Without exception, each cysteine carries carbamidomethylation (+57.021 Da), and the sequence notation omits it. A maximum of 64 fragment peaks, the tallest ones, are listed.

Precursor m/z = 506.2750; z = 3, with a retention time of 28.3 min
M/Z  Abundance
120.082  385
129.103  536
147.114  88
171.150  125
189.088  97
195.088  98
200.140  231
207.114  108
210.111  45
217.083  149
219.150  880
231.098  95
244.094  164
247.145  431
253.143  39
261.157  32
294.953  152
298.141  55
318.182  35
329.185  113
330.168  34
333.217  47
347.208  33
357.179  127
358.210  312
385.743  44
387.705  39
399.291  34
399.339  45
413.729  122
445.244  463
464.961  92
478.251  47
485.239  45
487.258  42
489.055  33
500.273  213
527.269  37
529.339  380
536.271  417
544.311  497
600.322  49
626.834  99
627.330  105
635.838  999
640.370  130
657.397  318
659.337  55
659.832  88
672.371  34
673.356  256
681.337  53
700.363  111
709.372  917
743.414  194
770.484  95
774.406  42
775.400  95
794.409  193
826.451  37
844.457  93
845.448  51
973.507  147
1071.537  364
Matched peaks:
  147.114 y1+ +K
  261.157 y2+ +N
  358.210 y3+ +P
  445.244 y4+ +S
  544.311 y5+ +V
  673.356 y6+ +E
  774.406 y7+ +T
  387.705 y7++
  845.448 y8+ +A
  1071.537 y10+ +PE
  536.271 y10++
  600.322 y11++ +K
  635.838 y12++ +A
  709.372 y13++ +F
  247.145 b2+ +VF
  318.182 b3+ +A
  672.371 b6+ +KPE
  743.414 b7+ +A
  844.457 b8+ +T
  973.507 b9+ +E
  487.258 b9++
  129.103 y1-H2O+
  527.269 y10-H2O++
  626.834 y12-H2O++
  627.330 y12-NH3++
  700.363 y13-H2O++
  826.451 b8-H2O+
  413.729 b8-H2O++
  478.251 b9-H2O++
  219.150 a2+
  500.273 prec-H2O+++
  200.140 AK internal
  231.098 TE internal
  298.141 PEA internal
  330.168 TEV internal
  347.208 FAK internal
  120.082 immonium F
What it could be:
  VFAKPEATEVSPNK (99%)
Modifications: none; Chemical formula: C68H109N17O22; Precursor mass error: +6.5 ppm; Share of listed intensity explained: 74%; Source protein: Basal cell adhesion molecule (BCAM, P50895); Residues: 143-156; Protein's organism: Homo sapiens; Neutral mass: 1515.803 Da; Residues whose order the peaks leave open: P5-E6

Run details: Taxonomy: Homo sapiens. The fragments were produced by HCD.